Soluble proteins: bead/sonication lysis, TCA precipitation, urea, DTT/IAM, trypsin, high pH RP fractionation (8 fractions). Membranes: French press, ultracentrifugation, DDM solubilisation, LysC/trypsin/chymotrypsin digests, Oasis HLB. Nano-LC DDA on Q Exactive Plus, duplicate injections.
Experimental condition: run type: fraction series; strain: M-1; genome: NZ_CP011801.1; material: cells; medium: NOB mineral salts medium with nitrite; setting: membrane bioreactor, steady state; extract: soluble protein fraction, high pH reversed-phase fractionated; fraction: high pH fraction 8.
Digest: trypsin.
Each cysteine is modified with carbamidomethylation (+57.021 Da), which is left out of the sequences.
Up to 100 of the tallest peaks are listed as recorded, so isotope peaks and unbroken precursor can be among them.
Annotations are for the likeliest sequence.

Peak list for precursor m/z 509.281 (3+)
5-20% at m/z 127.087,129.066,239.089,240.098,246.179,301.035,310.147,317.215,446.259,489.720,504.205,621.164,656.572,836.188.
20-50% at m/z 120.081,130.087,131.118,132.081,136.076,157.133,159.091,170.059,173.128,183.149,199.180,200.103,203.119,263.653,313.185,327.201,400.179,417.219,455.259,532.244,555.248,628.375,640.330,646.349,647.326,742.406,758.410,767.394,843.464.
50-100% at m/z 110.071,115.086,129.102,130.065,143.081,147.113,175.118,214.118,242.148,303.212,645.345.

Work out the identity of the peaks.
y1 +K = 147.113 | y2 +V = 246.179 | y3 +A = 317.215 | y4 +E = 446.259 | y6 +AQ = 645.345 | b2 +AA = 143.081 | b3 +A = 214.118 | b4 +L = 327.201 | b5 +Q = 455.259 | y1-H2O = 129.102 | y1-NH3 = 130.087 | a2 = 115.086 | internal-ALQ = 313.185 | internal-AQEA = 400.179 | y6 M+1 = 646.349

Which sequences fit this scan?
* AAALQAQQVAQEAVK, near certain, 99%

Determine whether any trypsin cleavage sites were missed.
The peptide contains none.